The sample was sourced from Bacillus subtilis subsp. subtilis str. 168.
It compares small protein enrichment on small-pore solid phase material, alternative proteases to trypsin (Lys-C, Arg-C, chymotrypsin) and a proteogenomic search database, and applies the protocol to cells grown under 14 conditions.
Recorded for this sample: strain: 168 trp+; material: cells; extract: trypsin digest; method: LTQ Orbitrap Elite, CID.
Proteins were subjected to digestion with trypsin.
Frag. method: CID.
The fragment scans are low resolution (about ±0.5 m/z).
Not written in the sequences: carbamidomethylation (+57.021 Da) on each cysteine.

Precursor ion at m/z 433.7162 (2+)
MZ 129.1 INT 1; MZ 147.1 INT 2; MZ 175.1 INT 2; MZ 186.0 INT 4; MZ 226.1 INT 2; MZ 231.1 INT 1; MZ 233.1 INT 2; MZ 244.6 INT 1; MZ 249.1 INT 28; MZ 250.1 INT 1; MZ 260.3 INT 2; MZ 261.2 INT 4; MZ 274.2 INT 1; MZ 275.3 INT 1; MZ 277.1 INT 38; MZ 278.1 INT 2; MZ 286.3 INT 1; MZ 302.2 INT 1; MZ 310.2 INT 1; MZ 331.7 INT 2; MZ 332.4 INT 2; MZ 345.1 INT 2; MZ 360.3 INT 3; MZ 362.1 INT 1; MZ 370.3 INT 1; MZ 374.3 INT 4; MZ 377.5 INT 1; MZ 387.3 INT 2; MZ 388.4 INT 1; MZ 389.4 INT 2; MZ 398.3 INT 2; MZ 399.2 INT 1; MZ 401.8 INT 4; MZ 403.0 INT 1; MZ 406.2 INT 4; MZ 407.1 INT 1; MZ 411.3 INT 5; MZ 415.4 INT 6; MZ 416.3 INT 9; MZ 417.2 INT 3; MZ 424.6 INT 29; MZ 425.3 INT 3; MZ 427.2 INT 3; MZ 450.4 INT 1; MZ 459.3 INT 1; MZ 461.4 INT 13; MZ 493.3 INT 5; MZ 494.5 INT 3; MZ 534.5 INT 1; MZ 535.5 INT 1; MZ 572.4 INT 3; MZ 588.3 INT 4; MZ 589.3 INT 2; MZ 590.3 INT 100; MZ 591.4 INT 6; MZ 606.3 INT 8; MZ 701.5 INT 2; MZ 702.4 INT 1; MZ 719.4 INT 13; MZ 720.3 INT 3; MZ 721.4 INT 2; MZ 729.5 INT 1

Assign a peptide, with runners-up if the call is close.
FEESINK (0.99)

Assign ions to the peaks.
261.2 y(2) +NK | 374.3 y(3) +I | 461.4 y(4) +S | 590.3 y(5) +E | 719.4 y(6) +E | 360.3 y(6)++ | 277.1 b(2) +FE | 406.2 b(3) +E | 493.3 b(4) +S | 606.3 b(5) +I | 720.3 b(6) +N | 572.4 y(5)-H2O | 588.3 b(5)-H2O | 249.1 a(2) | 424.6 p-H2O++ | 407.1 b(3) isotope | 591.4 y(5) isotope

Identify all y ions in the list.
y2, y3, y4, y5 and y6.

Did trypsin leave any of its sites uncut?
Count: 0.